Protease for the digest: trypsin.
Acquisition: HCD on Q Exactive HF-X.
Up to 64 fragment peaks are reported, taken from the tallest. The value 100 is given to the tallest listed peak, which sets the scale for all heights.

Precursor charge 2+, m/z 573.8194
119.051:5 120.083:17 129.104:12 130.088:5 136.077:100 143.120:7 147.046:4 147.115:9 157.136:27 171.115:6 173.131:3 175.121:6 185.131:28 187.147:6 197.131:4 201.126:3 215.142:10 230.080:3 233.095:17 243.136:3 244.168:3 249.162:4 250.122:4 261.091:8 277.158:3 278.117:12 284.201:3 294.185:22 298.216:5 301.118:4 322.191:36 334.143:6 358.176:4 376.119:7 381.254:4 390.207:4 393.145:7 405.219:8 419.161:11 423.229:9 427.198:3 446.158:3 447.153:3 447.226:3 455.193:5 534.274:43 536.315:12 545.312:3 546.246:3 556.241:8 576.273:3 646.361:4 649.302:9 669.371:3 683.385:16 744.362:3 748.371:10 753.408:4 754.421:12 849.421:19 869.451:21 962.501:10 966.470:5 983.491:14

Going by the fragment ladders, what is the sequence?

The 2+ precursor at m/z 573.8194 corresponds to a neutral mass of 1145.624 Da.

y ladder from the C-terminus, baseline water + proton = 19.018:
y1 175.121: +156.103 = R
y2 322.191: +147.070 = F
y4 534.274: +212.083 = perhaps D + P (order unknown)
y5 649.302: +115.028 = D
y6 748.371: +99.069 = V
y7 849.421: +101.050 = T
y8 962.501: +113.080 = L/I
From: last y ion; to: whole peptide (MH+); difference: 184.13 = perhaps A + L/I (order unknown)

The b series goes from the N-terminus, and its starting value is a proton (1.007):
b2 185.131: +184.124 = perhaps A + L/I (order unknown)
b3 298.216: +113.085 = L/I

Putting the steps together: {184.124}LTVD{212.083}FR. This is not a full sequence. Each L may be isoleucine.

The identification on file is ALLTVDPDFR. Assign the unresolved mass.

The gap of 184.124 is AL, calculated 184.121.
The gap of 212.083 is PD, calculated 212.080.
Calculated mass 1145.608 Da; observed 1145.624 Da.

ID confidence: almost certain
Matched peaks:
imm. F	120.08
a2	157.14
y1	175.12
b2	185.13
b3	298.22
y2	322.19
b4-H2O	381.25
y4	534.27
y5	649.30
y6	748.37
y7	849.42
y8	962.50
Looks chimeric with: YNDAFLEFK, charge 2, m/z 573.79; its peaks: y1 147.12, b2 278.12, y2 294.19, b3 393.15, y3 423.23, y4 536.32, y5 683.39, y6 754.42, y7 869.45, y8 983.49